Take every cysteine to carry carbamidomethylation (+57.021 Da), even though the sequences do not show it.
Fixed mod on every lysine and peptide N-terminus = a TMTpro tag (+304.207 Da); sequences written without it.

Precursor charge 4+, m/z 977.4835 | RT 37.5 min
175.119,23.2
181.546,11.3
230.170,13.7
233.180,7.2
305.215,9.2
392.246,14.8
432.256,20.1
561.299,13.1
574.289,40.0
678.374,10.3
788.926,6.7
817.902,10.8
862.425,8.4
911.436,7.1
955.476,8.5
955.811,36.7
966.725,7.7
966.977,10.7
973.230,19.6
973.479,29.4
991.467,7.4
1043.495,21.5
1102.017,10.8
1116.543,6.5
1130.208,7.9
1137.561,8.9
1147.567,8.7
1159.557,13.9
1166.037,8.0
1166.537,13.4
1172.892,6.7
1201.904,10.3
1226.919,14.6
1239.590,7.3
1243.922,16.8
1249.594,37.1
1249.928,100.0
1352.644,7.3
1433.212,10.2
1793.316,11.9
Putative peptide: SQGTYSDTKEN(-17.03)GINGELTSADRETAEEVSAR
ID confidence: very weak, 20%
Runners-up: SQGTYSDTKENGIN(-17.03)GELTSADRETAEEVSAR - very weak, 20%
The doubt is over which residue is modified.
Observed mass: 3905.905 Da
Assignments (best match):
175.12 y1
305.22 whole tag
392.25 b1
432.26 y4
561.30 y5
574.29 y10++
678.37 b4
788.93 b9++
817.90 y15++
862.43 y8
911.44 b6-NH3
955.48 y24+++
973.23 p-NH3++++
973.48 p-NH3++++ iso1
991.47 y9
1043.50 b7
1147.57 y10
1166.04 y22++
1166.54 y22++ iso1

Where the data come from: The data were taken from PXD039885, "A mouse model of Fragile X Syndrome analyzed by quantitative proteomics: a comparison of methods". Source species: Mus musculus. The sample: material: cerebellum; tmt mix: wild type and Fmr1 knockout. Peptides were generated by digestion with trypsin. Recorded with HCD fragmentation (instrument: Orbitrap Eclipse).